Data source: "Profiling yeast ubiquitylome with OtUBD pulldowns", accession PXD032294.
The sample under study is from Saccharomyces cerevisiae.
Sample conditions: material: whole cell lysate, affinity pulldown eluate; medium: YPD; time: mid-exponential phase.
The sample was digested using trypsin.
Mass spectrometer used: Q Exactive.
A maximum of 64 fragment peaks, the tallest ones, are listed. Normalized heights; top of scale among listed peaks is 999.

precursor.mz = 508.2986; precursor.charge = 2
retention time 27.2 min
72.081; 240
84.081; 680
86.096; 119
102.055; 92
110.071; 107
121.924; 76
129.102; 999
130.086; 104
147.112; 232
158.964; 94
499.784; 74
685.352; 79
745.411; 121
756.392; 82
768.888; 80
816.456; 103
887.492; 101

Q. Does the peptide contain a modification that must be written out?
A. Modifications to report: none.

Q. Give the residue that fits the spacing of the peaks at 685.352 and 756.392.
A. A gap of 71.040 fits alanine (A), residue mass 71.037.

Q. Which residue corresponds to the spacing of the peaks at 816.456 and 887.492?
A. They sit 71.036 apart, and that matches alanine (A) (residue mass 71.037).

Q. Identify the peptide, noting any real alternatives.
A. KAAAGAGSAALK - very high

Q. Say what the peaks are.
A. immonium K-NH3 = 84.081, immonium L/I = 86.096, y1-H2O = 129.102, y1-NH3 = 130.086, y1 = 147.112, precursor-NH3²⁺ = 499.784, b9 = 685.352, y9 = 745.411, b10 = 756.392, y10 = 816.456, y11 = 887.492

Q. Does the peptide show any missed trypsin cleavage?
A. Yes, 1: after K1.